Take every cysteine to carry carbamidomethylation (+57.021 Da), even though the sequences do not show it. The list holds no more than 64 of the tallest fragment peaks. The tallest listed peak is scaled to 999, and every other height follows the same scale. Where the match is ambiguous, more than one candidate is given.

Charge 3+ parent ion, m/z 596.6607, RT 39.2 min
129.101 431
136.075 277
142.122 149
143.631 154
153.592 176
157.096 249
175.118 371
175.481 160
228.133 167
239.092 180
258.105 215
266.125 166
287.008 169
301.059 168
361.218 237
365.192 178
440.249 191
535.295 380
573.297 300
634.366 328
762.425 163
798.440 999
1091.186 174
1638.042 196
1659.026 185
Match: HGAVLGVQEVPKPDVSR
How sure: high, 99%
Other contenders: none
Formula: C78H130N24O24 | Calculated mass: 1786.9690 Da | Mass error: -4.9 ppm | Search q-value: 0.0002 | Protein: UTP--glucose-1-phosphate uridylyltransferase (galU, A0A0K2GG59) | Protein's organism: Nitrospira moscoviensis | Neutral mass: 1786.960 Da | Order taken from the database: H1-A3, L5-G6, E9-V10, P11-K12, P13-D14, V15-S16
Assignments: 175.118 -> y1 +R, 361.218 -> y3 +VS, 573.297 -> y5 +PD, 798.440 -> y7 +PK, 266.125 -> b3 +HGA, 365.192 -> b4 +V, 535.295 -> b6 +LG, 634.366 -> b7 +V, 762.425 -> b8 +Q, 440.249 -> y8-18^2, 129.101 -> int. GV-28, 157.096 -> int. GV, 228.133 -> int. VQ, 258.105 -> int. QE

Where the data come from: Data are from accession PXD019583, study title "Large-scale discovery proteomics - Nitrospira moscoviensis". Sample from Nitrospira moscoviensis. The sample: run type: fraction series; strain: M-1; genome: NZ_CP011801.1; material: cells; medium: NOB mineral salts medium with nitrite; setting: membrane bioreactor, steady state; extract: soluble protein fraction, high pH reversed-phase fractionated; fraction: high pH fraction 5. Peptides were produced with trypsin as the protease. Data were collected on Q Exactive.